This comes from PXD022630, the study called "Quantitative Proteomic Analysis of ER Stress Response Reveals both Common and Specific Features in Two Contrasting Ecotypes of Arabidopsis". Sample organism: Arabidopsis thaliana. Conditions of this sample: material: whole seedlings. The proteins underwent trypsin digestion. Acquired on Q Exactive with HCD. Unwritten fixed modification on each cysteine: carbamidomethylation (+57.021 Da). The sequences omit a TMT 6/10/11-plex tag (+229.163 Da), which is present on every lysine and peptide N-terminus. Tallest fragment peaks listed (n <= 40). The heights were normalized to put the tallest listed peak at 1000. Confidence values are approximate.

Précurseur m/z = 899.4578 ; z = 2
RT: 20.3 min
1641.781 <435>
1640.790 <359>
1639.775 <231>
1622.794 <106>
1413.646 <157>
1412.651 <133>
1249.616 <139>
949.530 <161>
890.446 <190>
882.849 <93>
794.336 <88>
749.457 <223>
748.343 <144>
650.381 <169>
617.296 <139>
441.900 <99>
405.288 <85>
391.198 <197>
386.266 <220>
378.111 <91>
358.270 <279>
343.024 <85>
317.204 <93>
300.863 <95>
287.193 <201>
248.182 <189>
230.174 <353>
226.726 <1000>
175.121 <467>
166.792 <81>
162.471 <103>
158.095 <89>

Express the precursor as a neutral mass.
M = (m/z − 1.00728) × 2 = 1796.901 Da.

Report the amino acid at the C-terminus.
R, that is, arginine.

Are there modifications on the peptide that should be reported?
Modifications to report: none.

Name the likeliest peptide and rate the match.
GVYTVAETMPESER
Confidence: 99%

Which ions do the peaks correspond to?
175.121 = y1 | 391.198 = y3 | 617.296 = y5 | 748.343 = y6 | 1412.651 = y12 | 287.193 = b1 | 386.266 = b2 | 650.381 = b4 | 749.457 = b5 | 949.530 = b7 | 158.095 = y1-NH3 | 358.270 = a2 | 890.446 = parent-H2O 2+ | 230.174 = whole tag | 1413.646 = y12 isotope

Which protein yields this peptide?
AT1g27100/T7N9_16 (At5g54855, Q94EJ3), residues 79 to 92; the same sequence is also encoded elsewhere (other genes: 3).

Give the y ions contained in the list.
y1, y3, y5, y6 and y12.

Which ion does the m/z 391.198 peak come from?
m/z 391.198 represents y3, namely the last 3 residues (SER), charge 1+.